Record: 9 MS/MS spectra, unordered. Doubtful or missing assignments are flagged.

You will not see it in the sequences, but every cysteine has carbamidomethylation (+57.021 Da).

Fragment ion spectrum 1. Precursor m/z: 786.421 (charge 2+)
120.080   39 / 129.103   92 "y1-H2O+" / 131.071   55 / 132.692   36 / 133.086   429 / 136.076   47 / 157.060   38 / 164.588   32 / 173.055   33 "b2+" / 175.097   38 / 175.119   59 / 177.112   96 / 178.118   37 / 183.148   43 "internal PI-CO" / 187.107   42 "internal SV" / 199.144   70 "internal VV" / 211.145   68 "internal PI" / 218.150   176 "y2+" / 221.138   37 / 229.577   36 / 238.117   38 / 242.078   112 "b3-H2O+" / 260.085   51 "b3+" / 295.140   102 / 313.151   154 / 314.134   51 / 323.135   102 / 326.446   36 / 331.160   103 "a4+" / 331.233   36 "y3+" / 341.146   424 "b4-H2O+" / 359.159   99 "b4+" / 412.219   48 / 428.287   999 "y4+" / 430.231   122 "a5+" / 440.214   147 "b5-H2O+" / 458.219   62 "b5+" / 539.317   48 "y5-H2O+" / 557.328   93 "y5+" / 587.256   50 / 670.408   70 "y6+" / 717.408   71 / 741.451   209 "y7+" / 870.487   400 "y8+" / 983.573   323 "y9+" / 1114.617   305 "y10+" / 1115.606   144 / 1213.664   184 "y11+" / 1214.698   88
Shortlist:
- GN[Deamidated]SVVMIEALEPIAK, probability 98%
Formula: C69H118N16O23S

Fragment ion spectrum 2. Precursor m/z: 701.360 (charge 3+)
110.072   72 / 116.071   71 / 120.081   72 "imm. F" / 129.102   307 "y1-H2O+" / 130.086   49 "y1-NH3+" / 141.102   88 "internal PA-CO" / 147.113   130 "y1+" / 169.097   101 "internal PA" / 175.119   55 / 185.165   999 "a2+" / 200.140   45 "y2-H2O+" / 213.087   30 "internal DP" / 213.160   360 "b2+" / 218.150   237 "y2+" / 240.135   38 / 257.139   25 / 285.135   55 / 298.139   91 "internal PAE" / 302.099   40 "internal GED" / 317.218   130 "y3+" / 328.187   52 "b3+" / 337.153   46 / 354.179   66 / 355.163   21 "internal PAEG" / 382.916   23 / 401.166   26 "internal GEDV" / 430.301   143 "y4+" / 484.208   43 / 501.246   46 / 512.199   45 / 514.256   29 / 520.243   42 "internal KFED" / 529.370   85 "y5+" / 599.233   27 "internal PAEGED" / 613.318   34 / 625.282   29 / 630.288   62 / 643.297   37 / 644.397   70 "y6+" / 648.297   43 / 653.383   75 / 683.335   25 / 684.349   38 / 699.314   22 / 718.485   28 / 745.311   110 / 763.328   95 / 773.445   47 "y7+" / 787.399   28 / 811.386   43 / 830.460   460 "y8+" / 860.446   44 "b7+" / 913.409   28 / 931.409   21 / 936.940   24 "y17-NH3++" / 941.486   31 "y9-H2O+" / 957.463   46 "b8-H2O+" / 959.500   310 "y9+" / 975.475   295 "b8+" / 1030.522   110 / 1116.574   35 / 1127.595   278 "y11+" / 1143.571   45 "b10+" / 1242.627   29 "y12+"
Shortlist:
- LVS[Formyl]QKFEDPAEGEDVLVAK, probability 85%
Formula: C93H148N22O33

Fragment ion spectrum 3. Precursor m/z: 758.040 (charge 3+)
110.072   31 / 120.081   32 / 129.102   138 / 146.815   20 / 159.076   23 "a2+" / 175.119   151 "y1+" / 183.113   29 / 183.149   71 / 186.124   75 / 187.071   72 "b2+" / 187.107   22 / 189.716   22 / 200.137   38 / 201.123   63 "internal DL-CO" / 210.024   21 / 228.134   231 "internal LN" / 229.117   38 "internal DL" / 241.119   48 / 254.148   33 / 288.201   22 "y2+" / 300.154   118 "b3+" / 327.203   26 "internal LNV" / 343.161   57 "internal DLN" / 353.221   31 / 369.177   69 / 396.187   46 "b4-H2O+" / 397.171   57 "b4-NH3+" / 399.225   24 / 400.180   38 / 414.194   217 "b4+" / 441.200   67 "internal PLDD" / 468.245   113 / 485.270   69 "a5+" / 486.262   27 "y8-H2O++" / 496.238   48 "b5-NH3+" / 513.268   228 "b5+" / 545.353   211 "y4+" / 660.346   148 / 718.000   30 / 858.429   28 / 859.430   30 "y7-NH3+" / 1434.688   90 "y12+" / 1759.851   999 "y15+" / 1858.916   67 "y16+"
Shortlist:
- ADLNVPLDDSQN[Deamidated]ITDDTRIR, probability 45%
- ADLNVPLDDSQ[Deamidated]NITDDTRIR, probability 40%
From protein: Phosphoglycerate kinase (LOC100831948, I1HI25)

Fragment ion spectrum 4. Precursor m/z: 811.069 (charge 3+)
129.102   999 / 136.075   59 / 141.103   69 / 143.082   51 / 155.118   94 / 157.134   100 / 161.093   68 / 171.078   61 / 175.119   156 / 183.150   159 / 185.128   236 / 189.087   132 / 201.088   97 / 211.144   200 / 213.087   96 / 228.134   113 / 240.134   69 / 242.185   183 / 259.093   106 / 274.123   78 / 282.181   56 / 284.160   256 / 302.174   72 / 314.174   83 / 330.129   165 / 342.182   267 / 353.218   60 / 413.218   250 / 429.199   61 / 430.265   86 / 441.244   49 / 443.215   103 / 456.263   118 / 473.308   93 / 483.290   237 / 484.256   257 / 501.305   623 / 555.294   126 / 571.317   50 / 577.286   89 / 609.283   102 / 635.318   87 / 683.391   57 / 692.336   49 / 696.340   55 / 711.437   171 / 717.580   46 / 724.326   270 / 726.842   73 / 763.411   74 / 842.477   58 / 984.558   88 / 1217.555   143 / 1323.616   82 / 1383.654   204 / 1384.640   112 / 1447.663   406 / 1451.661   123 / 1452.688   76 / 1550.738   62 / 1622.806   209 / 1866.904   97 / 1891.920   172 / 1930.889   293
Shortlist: none found

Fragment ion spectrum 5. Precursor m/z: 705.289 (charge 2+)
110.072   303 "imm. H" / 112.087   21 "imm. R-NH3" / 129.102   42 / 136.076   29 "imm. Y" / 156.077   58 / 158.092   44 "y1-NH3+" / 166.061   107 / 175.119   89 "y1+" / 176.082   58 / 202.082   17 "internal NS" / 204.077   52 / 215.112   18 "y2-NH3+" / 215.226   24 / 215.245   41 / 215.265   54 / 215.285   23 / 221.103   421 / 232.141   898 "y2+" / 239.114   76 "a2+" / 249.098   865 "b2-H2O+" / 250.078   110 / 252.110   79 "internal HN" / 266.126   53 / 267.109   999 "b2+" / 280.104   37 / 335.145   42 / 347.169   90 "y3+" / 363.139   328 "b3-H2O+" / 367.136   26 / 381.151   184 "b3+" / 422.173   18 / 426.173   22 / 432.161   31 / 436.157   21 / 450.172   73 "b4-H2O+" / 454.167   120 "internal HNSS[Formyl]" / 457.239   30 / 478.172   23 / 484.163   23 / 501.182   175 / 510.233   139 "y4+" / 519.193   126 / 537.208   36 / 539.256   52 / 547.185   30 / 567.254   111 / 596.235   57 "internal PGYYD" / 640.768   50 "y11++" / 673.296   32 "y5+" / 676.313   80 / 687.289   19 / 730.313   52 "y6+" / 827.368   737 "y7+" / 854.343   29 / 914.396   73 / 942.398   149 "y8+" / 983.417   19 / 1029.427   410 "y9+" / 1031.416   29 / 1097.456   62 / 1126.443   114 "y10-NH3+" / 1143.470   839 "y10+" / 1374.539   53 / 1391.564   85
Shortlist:
- EHNSS[Formyl]PGYYDGR, probability 80%
- EHNS[Formyl]SPGYYDGR, probability 10%

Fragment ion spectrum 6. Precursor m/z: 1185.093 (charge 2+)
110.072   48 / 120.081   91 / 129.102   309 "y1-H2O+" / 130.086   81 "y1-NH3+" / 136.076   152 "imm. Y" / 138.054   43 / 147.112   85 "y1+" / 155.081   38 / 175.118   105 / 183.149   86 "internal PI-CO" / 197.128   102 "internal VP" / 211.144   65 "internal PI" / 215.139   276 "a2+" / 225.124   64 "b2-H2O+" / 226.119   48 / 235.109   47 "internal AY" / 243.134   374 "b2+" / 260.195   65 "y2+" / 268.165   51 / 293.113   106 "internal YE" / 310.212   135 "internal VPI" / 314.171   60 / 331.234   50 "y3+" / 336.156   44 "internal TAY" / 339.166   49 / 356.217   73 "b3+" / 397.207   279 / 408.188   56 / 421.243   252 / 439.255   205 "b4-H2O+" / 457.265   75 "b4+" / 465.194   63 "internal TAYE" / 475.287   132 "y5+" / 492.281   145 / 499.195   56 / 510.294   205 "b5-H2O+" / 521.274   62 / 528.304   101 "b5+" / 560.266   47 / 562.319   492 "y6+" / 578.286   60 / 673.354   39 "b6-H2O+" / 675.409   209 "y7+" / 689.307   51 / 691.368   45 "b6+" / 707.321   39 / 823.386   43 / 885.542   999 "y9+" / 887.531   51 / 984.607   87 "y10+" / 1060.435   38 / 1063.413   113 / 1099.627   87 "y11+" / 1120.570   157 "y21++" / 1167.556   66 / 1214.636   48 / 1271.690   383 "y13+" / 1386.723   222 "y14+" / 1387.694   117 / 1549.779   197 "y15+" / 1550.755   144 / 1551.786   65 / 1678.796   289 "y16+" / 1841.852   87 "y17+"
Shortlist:
- ELLTAYEYN[Deamidated]GDDVPIISGSALK, probability 99%
Formula: C106H165N23O38; From protein: Elongation factor Tu (LOC100830133, I1IB68)

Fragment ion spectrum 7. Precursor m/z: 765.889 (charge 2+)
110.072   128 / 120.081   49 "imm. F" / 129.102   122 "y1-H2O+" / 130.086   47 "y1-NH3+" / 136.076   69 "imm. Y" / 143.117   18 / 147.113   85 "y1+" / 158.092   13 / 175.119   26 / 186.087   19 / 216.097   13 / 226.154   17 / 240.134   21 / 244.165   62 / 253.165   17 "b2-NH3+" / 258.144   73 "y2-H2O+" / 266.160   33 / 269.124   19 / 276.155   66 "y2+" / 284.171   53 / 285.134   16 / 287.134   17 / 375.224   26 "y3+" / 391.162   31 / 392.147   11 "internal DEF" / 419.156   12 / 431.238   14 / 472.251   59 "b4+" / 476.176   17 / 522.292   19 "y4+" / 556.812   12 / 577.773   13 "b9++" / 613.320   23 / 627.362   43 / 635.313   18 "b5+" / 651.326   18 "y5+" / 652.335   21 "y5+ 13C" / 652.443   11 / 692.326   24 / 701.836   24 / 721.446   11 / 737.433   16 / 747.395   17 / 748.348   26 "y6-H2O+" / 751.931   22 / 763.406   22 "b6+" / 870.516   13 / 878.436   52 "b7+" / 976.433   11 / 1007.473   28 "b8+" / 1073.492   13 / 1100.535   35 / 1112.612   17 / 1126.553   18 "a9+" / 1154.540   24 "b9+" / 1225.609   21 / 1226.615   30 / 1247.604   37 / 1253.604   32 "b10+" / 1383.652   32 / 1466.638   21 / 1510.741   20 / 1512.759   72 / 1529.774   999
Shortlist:
- LRSDYKDEFVEK picked at isotope +2, probability 99%
Formula: C68H105N17O23; From protein: dihydrolipoyllysine-residue succinyltransferase (LOC100824660, I1GQ82)

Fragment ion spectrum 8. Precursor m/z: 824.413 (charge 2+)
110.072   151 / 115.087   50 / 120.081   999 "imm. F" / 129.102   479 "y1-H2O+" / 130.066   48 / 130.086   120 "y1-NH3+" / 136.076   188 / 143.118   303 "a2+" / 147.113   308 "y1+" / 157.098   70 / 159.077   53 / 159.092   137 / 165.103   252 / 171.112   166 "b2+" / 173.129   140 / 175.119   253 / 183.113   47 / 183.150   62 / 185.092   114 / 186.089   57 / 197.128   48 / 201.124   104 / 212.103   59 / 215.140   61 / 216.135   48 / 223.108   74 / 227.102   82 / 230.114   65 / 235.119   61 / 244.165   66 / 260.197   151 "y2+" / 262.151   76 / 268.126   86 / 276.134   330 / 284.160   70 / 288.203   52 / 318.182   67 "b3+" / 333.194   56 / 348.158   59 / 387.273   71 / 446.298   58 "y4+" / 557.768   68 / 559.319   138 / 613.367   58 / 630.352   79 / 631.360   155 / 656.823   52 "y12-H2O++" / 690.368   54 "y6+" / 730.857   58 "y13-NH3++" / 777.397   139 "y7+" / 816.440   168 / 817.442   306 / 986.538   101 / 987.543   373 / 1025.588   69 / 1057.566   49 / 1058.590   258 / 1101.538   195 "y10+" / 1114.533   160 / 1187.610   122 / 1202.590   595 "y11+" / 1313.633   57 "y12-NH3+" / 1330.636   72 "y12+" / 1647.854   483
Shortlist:
- GIFQTD[Dehydrated]NISDESVIK, probability 85%
Formula: C72H114N18O26; From protein: Ribulose bisphosphate carboxylase/oxygenase activase, chloroplastic (LOC100836073, I1IJ15)

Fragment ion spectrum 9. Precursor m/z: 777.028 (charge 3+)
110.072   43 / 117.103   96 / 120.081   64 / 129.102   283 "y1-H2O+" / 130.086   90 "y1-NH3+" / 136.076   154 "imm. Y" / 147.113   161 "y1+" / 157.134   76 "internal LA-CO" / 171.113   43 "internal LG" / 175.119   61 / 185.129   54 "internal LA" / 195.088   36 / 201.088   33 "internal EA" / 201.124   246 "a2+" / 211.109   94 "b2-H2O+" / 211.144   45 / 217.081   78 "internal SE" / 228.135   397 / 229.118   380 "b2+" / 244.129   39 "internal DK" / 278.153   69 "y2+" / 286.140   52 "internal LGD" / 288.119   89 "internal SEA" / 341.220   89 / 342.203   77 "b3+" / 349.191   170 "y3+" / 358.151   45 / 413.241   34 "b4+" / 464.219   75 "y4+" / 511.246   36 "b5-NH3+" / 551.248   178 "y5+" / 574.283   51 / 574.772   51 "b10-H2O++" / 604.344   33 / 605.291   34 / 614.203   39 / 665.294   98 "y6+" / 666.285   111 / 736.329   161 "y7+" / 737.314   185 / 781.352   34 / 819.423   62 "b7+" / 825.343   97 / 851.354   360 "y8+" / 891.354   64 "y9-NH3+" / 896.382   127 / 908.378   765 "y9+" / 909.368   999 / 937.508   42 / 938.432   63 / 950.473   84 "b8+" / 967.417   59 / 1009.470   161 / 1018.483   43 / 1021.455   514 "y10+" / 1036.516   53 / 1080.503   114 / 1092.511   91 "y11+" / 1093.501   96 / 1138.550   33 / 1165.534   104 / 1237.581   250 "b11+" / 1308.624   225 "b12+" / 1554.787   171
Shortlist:
- VQ[Deamidated]LADKYMSEAALGDANSDAMK, probability 65%

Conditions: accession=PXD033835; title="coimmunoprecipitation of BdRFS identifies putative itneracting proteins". Sampled organism(s): Brachypodium distachyon. Co-IP eluates run briefly on 12.5% SDS-PAGE, excised as single band, reduced, alkylated, in-gel trypsin digested; nanoLC on C18 PepMap 25 cm, 30 min gradient; Q Exactive HF-X top-15 DDA with HCD. Protein cleavage by trypsin. The peak lists were processed by MaxQuant, which moves fragments of known charge to their 1+ m/z.